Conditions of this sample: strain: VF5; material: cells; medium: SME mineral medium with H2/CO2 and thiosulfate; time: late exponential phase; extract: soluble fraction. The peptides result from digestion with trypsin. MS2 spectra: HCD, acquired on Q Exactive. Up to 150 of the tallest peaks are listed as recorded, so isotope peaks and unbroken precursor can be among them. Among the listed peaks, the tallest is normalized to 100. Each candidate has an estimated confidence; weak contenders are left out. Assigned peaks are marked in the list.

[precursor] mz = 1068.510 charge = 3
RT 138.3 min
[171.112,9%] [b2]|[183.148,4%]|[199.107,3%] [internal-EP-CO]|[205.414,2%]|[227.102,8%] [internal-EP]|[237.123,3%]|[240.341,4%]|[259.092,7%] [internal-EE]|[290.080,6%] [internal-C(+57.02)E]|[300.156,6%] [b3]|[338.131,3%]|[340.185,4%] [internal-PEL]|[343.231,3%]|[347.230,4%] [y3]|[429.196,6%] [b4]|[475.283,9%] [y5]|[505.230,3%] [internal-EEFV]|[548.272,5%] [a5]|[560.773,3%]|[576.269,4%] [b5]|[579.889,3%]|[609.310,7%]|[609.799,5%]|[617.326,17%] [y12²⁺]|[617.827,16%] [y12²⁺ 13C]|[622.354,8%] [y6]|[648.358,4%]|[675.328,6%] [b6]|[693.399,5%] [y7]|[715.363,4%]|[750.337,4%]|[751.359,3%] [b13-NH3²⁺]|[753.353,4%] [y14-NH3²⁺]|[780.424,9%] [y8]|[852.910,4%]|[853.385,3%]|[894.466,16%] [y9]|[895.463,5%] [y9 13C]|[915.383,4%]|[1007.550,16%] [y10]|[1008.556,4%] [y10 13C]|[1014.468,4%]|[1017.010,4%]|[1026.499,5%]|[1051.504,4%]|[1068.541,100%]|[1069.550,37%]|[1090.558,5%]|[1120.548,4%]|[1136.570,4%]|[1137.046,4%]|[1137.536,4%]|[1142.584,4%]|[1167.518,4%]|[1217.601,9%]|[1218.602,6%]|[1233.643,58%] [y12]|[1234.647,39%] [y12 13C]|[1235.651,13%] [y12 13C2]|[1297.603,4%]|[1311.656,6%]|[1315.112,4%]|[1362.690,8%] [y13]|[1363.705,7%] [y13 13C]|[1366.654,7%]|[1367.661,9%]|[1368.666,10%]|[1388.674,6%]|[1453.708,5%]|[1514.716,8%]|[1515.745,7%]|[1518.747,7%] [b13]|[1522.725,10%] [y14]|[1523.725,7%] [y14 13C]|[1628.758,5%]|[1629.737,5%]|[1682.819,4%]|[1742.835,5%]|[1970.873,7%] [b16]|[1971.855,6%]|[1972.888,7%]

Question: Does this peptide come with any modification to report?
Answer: Yes, it bears carbamidomethylation on C15.

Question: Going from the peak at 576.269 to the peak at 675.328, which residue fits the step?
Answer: A gap of 99.059 fits valine (V), residue mass 99.068.

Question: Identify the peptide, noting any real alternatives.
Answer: GIEEFVEKPLFNDYC(+57.02)EPELNSAFGASLK (prob. 99%)

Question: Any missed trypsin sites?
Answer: None.